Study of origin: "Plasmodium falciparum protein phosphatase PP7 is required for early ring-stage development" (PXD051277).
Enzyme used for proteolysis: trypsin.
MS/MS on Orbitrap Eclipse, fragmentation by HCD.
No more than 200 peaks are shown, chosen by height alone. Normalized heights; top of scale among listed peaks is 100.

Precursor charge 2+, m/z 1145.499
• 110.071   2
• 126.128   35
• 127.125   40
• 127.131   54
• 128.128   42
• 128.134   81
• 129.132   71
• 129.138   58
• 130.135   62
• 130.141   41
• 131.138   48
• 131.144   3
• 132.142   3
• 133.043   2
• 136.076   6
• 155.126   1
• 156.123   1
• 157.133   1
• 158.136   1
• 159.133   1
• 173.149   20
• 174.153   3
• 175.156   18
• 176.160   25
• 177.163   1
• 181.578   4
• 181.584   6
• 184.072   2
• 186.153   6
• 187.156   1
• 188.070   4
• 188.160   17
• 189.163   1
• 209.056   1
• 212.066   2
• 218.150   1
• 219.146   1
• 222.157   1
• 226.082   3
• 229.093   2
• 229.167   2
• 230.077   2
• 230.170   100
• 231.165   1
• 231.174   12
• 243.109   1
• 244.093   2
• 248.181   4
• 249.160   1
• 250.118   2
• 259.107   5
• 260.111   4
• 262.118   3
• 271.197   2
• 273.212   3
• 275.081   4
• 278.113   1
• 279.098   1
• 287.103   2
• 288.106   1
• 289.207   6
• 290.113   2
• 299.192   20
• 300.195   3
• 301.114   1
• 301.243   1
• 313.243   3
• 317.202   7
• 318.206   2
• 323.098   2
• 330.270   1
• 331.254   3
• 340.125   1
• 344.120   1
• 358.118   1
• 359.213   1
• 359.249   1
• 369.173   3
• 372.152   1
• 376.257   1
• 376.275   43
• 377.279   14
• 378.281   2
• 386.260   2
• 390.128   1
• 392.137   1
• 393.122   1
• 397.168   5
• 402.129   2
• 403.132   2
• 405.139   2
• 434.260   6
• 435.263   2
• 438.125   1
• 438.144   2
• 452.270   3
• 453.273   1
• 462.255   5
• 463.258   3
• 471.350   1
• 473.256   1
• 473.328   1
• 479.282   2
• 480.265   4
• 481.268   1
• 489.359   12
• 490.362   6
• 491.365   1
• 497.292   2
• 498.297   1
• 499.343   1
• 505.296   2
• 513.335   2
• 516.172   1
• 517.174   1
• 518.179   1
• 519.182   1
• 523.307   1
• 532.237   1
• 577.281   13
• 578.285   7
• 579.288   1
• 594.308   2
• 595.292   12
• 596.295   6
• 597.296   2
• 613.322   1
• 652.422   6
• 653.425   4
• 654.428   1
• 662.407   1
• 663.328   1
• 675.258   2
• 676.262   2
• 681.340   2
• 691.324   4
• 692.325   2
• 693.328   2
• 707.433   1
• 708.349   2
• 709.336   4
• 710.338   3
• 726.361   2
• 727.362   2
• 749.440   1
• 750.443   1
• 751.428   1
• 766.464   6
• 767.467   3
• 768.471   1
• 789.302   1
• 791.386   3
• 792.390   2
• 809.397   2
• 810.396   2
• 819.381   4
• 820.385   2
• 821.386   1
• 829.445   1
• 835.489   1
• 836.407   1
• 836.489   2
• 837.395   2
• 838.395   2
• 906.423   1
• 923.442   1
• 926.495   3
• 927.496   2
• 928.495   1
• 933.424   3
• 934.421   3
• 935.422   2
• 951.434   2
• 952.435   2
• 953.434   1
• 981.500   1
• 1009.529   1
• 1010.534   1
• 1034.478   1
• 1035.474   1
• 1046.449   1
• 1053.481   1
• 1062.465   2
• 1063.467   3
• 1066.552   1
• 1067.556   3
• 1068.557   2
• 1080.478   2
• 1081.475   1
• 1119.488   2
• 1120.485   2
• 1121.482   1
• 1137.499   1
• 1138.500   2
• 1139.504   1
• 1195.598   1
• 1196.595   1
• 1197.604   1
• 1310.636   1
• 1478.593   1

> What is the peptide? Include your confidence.
* [TMT6plex]-S[Phospho]YDNQNEGM[Oxidation]C[Carbamidomethyl]NYIK[TMT6plex] (99%)

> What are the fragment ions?
y1 376.275; y2 489.359; y3 652.422; y4 766.464; y5 926.495; b1 397.168; b3 675.258; b4 789.302; y1-NH3 359.249; y2-H2O 471.350; y4-NH3 749.440; y6-CH4SO 1009.529; y7-CH4SO 1066.552; y8-CH4SO 1195.598; b2-H3PO4 462.255; b3-H3PO4 577.281; b4-H3PO4 691.324; b5-H3PO4 819.381; b6-H3PO4 933.424; b7-H3PO4 1062.465; b8-H3PO4 1119.488; a1 369.173; a2 532.237; int. NEG 301.114; int. QNE 372.152; int. C[Carbamidomethyl]NY 438.144; immonium C(cam) 133.043; immonium Y 136.076; tag ion 230.170; reporter ion 126.128; reporter ion 127.125; reporter ion 127.131; reporter ion 128.128; reporter ion 128.134; reporter ion 129.132; reporter ion 129.138; reporter ion 130.135; reporter ion 130.141; reporter ion 131.138; reporter ion 131.144; reporter ion 13C 132.142; tag ion 13C 231.174; y1 13C 377.279; y1 13C2 378.281; b2-H3PO4 13C 463.258; y2 13C 490.362; y2 13C2 491.365; b3-H3PO4 13C 578.285; b3-H3PO4 13C2 579.288; y3 13C 653.425; y3 13C2 654.428; b3 13C 676.262; b4-H3PO4 13C 692.325; b4-H3PO4 13C2 693.328; y4-NH3 13C 750.443; y4 13C 767.467; y4 13C2 768.471; b5-H3PO4 13C 820.385; b5-H3PO4 13C2 821.386; y5 13C 927.496; y5 13C2 928.495; b6-H3PO4 13C 934.421; b6-H3PO4 13C2 935.422; b8-H3PO4 13C 1120.485; b8-H3PO4 13C2 1121.482; y8-CH4SO 13C 1196.595; y8-CH4SO 13C2 1197.604

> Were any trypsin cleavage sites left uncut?
No site was missed.